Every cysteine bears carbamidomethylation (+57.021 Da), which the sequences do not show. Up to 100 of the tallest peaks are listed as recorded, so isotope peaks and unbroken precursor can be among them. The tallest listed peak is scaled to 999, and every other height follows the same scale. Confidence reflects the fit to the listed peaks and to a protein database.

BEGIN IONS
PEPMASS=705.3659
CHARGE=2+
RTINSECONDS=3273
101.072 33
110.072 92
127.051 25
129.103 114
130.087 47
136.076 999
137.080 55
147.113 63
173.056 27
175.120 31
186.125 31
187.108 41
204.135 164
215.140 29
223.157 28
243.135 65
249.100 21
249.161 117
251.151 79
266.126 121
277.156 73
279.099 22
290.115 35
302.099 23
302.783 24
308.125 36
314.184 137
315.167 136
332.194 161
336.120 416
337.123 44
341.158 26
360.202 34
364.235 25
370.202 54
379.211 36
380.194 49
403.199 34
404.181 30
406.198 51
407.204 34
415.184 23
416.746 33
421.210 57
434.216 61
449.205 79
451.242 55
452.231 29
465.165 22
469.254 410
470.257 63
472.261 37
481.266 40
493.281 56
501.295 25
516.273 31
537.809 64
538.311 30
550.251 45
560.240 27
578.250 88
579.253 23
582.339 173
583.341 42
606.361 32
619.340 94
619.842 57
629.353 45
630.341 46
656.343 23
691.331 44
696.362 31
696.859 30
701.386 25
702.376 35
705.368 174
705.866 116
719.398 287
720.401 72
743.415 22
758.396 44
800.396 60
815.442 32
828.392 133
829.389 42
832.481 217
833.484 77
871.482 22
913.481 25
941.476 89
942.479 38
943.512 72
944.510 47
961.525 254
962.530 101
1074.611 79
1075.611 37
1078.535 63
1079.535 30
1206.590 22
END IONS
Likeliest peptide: GDYLELHIHQGK (near certain)
Chemical formula: C63H96N18O19; Matched intensity: 91%; Backbone bonds with an ion: 10 of 11; Residues whose order the peaks leave open: G1-D2
Labelled peaks:
mz,ion
101.072,immonium Q
110.072,immonium H
129.103,y1-H2O
130.087,y1-NH3
136.076,immonium Y
137.080,immonium Y iso1
147.113,y1
173.056,b2
186.125,y2-H2O
187.108,y2-NH3
204.135,y2
215.140,internal-LE-CO
223.157,internal-LH-CO
243.135,internal-LE
249.161,internal-YL-CO
251.151,internal-LH
266.126,internal-HQ
277.156,internal-YL
279.099,internal-DY
308.125,a3
314.184,y3-H2O
315.167,y3-NH3
332.194,y3
336.120,b3
337.123,b3 iso1
360.202,y6++
364.235,internal-LHI
379.211,internal-IHQ
380.194,internal-ELH
406.198,internal-YLE
416.746,y7++
421.210,a4
449.205,b4
451.242,y4-H2O
452.231,y4-NH3
469.254,y4
470.257,y4 iso1
472.261,y8-H2O++
481.266,y8++
493.281,internal-LELH
501.295,internal-LHIH
516.273,internal-HIHQ
537.809,y9++
538.311,y9++ iso1
550.251,a5
560.240,b5-H2O
578.250,b5
579.253,b5 iso1
582.339,y5
583.341,y5 iso1
619.340,y10++
619.842,y10++ iso1
691.331,b6
696.362,parent-H2O++
696.859,parent-H2O++ iso1
702.376,y6-NH3
705.368,parent++
705.866,parent++ iso1
719.398,y6
720.401,y6 iso1
800.396,a7
828.392,b7
829.389,b7 iso1
832.481,y7
833.484,y7 iso1
913.481,a8
941.476,b8
942.479,b8 iso1
943.512,y8-H2O
944.510,y8-H2O iso1
961.525,y8
962.530,y8 iso1
1074.611,y9
1075.611,y9 iso1
1078.535,b9
1079.535,b9 iso1
1206.590,b10

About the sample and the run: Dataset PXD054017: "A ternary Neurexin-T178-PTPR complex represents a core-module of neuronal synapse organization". The study covers Mus musculus and Rattus norvegicus. Proteins were proteolysed with trypsin. Fragmentation mode: HCD.